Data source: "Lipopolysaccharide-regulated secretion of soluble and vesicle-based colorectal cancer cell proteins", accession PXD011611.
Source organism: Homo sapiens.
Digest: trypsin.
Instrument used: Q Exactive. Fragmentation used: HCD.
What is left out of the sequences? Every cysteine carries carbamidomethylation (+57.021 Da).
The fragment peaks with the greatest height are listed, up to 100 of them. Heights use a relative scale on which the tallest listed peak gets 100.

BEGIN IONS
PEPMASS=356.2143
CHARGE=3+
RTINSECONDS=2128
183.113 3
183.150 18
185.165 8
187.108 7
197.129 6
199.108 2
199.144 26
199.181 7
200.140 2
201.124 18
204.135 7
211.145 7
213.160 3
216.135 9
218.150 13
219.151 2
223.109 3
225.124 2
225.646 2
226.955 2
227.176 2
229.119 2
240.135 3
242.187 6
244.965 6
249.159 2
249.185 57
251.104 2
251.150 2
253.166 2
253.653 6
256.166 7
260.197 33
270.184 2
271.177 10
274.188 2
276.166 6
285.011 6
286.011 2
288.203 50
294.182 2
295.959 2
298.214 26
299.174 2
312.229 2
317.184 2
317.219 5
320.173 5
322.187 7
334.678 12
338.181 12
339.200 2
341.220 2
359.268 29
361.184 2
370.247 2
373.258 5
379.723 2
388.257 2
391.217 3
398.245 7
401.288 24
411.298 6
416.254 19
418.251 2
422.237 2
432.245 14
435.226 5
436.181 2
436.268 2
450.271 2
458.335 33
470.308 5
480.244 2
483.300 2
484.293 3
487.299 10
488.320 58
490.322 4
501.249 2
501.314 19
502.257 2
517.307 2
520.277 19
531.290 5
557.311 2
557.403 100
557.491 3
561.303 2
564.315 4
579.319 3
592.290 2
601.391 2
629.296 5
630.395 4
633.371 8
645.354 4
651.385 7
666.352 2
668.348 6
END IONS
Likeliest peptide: SKTVYSILR [very strong]
Calculated mass: 1065.6182 Da
Precursor mass error: +2.6 ppm
Explained intensity: 24%
Backbone bonds with an ion: 6 of 8
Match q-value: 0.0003
Order taken from the database: S1-K2, L8-R9
Peak identities: 488.320 -> y4, 288.203 -> y2, 401.288 -> y3, 416.254 -> b4, 271.177 -> y2-NH3, 216.135 -> b2, 633.371 -> y5-H2O, 398.245 -> b4-H2O, 651.385 -> y5, 470.308 -> y4-H2O, 579.319 -> b5, 388.257 -> a4, 199.108 -> b2-NH3, 666.352 -> b6, 299.174 -> b3-H2O, 561.303 -> b5-H2O, 317.184 -> b3